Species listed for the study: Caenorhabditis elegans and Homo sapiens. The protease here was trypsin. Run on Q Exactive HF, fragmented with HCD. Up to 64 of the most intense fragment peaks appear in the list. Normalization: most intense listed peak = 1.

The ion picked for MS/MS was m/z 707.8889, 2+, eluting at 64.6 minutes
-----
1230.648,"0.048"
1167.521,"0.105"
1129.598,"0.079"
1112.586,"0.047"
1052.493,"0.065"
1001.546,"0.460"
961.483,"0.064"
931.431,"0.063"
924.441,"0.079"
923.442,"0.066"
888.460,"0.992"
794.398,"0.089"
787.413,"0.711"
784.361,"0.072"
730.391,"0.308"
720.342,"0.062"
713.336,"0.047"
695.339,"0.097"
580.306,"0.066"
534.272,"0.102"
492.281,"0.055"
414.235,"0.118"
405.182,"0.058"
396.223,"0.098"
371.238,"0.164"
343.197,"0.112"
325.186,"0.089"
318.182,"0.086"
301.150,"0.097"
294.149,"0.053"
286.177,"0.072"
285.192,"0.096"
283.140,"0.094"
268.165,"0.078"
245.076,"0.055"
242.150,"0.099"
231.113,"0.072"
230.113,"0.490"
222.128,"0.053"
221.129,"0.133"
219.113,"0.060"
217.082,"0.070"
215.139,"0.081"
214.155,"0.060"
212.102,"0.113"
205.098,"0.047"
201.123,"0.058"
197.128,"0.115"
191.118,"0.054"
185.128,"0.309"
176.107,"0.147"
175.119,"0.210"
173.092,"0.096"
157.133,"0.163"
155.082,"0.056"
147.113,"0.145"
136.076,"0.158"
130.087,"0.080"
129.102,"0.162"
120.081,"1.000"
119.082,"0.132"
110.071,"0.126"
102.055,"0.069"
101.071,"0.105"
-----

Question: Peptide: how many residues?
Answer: Residue count: 13.

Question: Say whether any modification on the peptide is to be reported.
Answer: Affirmative: dioxidation on M10.

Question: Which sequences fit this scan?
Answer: LATQLTGPVM[+31.9898]PVR
Posterior probability: 90%
Lower-ranked matches: n/a

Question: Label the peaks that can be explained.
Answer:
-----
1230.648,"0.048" [y11]
1167.521,"0.105" [?]
1129.598,"0.079" [y10]
1112.586,"0.047" [y10-17]
1052.493,"0.065" [?]
1001.546,"0.460" [y9]
961.483,"0.064" [?]
931.431,"0.063" [?]
924.441,"0.079" [?]
923.442,"0.066" [?]
888.460,"0.992" [y8]
794.398,"0.089" [?]
787.413,"0.711" [y7]
784.361,"0.072" [?]
730.391,"0.308" [y6]
720.342,"0.062" [?]
713.336,"0.047" [?]
695.339,"0.097" [?]
580.306,"0.066" [?]
534.272,"0.102" [y4]
492.281,"0.055" [?]
414.235,"0.118" [b4]
405.182,"0.058" [?]
396.223,"0.098" [b4-18]
371.238,"0.164" [y3]
343.197,"0.112" [internal-TQL]
325.186,"0.089" [internal-TQL-18]
318.182,"0.086" [?]
301.150,"0.097" [internal-ATQ]
294.149,"0.053" [?]
286.177,"0.072" [b3]
285.192,"0.096" [?]
283.140,"0.094" [internal-ATQ-18]
268.165,"0.078" [b3-18]
245.076,"0.055" [?]
242.150,"0.099" [internal-QL]
231.113,"0.072" [?]
230.113,"0.490" [internal-TQ]
222.128,"0.053" [?]
221.129,"0.133" [?]
219.113,"0.060" [?]
217.082,"0.070" [?]
215.139,"0.081" [internal-LT]
214.155,"0.060" [internal-QL-28]
212.102,"0.113" [internal-TQ-18]
205.098,"0.047" [?]
201.123,"0.058" [?]
197.128,"0.115" [internal-PV]
191.118,"0.054" [?]
185.128,"0.309" [b2]
176.107,"0.147" [?]
175.119,"0.210" [y1]
173.092,"0.096" [internal-AT]
157.133,"0.163" [a2]
155.082,"0.056" [internal-GP]
147.113,"0.145" [?]
136.076,"0.158" [?]
130.087,"0.080" [?]
129.102,"0.162" [?]
120.081,"1.000" [?]
119.082,"0.132" [?]
110.071,"0.126" [?]
102.055,"0.069" [?]
101.071,"0.105" [imm. Q]
-----

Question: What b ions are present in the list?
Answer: b2, b3 and b4.

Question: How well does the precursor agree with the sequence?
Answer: The calculated m/z equals 707.8898; accordingly, the error equals -1.2 ppm.

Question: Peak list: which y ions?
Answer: y1, y3, y4, y6, y7, y8, y9, y10 and y11.